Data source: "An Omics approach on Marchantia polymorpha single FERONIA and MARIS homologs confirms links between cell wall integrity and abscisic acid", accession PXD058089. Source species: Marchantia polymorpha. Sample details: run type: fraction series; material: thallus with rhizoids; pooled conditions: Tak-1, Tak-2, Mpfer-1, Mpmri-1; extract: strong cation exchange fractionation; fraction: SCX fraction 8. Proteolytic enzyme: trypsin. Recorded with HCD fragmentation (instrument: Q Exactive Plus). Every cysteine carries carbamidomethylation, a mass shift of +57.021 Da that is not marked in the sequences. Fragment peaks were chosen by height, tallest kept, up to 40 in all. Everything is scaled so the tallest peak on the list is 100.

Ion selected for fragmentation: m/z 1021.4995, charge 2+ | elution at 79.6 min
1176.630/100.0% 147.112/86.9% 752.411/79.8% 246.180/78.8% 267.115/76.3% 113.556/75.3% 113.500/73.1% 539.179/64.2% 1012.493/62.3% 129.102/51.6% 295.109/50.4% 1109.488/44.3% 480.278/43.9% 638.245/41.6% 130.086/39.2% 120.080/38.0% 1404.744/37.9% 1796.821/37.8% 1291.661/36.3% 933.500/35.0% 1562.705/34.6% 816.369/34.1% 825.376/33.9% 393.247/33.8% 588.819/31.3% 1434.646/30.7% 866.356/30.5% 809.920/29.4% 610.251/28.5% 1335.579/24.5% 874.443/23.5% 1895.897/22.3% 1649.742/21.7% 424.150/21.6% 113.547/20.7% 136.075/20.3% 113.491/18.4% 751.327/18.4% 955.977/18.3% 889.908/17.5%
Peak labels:
* 120.080 = F immonium
* 129.102 = y1-18
* 130.086 = y1-17
* 136.075 = Y immonium
* 147.112 = y1
* 246.180 = y2
* 267.115 = a2
* 295.109 = b2
* 393.247 = y3
* 424.150 = b3
* 480.278 = y4
* 539.179 = b4
* 588.819 = y10(2+)
* 610.251 = a5
* 638.245 = b5
* 751.327 = b6
* 752.411 = y13(2+)
* 809.920 = y14(2+)
* 816.369 = b14-18(2+)
* 825.376 = b14(2+)
* 866.356 = b7
* 874.443 = y15(2+)
* 889.908 = b15-18(2+)
* 933.500 = y8
* 955.977 = y16(2+)
* 1012.493 = precursor-18(2+)
* 1109.488 = b9
* 1176.630 = y10
* 1291.661 = y11
* 1335.579 = b11
* 1404.744 = y12
* 1434.646 = b12
* 1562.705 = b13
* 1649.742 = b14
* 1796.821 = b15
Peptide call: MYEDVLDSRPEVQSFVK, 0.99
PTMs: none
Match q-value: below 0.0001
Taxon: Marchantia polymorpha
Neutral mass: 2040.984 Da
Residues whose order the peaks leave open: S8-R9, P10-E11